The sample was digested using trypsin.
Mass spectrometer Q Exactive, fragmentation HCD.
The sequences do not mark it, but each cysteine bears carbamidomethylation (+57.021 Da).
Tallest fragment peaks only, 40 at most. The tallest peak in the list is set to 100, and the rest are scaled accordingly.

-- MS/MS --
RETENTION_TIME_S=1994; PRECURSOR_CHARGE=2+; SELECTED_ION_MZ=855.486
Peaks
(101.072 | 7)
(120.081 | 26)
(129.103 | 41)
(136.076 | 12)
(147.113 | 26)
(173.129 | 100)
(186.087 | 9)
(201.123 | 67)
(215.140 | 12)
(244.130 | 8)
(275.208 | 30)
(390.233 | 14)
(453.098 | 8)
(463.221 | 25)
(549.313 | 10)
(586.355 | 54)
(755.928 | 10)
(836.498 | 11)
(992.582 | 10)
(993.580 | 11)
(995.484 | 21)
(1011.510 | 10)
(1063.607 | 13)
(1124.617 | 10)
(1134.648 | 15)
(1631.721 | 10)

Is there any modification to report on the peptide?
The answer is no.

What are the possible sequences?
1) TVFDLAAGVHLPVDKK (confidence 0.99)

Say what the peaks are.
y1 = 147.113 | y2 = 275.208 | y3 = 390.233 | y5 = 586.355 | y7 = 836.498 | y9 = 992.582 | y10 = 1063.607 | y11 = 1134.648 | b2 = 201.123 | b4 = 463.221 | b10 = 1011.510 | b11 = 1124.617 | y1-H2O = 129.103 | a2 = 173.129 | int(DK) = 244.130 | F immonium = 120.081 | y9 13C = 993.580

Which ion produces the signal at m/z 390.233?
The peak at m/z 390.233 is assigned to y3, which represents the last 3 residues (DKK), charge 1+.